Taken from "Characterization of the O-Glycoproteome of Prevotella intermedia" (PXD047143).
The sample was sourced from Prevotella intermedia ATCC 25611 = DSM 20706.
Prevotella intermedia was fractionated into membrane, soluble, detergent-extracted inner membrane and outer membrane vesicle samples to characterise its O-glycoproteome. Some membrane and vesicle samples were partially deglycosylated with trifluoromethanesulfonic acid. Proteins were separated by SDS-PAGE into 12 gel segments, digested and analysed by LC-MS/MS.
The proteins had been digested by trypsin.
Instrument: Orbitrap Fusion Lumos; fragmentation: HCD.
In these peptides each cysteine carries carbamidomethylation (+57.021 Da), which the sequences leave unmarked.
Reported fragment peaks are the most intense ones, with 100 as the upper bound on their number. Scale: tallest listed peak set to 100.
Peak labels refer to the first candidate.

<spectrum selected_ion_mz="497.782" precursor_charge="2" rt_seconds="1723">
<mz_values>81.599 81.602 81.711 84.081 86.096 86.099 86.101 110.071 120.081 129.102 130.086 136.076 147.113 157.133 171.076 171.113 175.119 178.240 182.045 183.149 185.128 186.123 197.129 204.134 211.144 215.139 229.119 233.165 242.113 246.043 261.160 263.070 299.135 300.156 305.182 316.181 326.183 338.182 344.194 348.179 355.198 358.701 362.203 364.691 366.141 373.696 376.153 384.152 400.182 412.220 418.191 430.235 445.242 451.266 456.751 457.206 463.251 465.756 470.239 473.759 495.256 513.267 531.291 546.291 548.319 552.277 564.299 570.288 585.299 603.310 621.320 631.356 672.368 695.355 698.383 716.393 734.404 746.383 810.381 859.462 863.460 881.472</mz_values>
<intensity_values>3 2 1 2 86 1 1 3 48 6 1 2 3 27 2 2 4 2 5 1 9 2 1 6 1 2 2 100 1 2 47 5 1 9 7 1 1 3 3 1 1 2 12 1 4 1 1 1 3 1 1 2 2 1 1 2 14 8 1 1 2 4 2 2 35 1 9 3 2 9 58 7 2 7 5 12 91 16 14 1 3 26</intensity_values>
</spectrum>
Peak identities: 147.113 = y1 +K, 204.134 = y2 +G, 305.182 = y3 +T, 362.203 = y4 +G, 463.251 = y5 +T, 564.299 = y6 +T, 621.320 = y7 +G, 734.404 = y8 +L, 881.472 = y9 +F, 261.160 = b2 +IF, 129.102 = y1-H2O, 130.086 = y1-NH3, 186.123 = y2-H2O, 344.194 = y4-H2O, 445.242 = y5-H2O, 546.291 = y6-H2O, 603.310 = y7-H2O, 716.393 = y8-H2O, 358.701 = y8-H2O(2+), 863.460 = y9-H2O, 672.368 = b7-H2O, 233.165 = a2, 171.113 = LG internal, 84.081 = immonium K-NH3, 86.096 = immonium L/I, 120.081 = immonium F
Peptide: IFLGTTGTGK (prob. 99%)
Mods: none
Chemical formula: C45H75N11O14
Theoretical neutral mass: 993.5495 Da
Bond coverage: 9 of 9
Taxon: Prevotella intermedia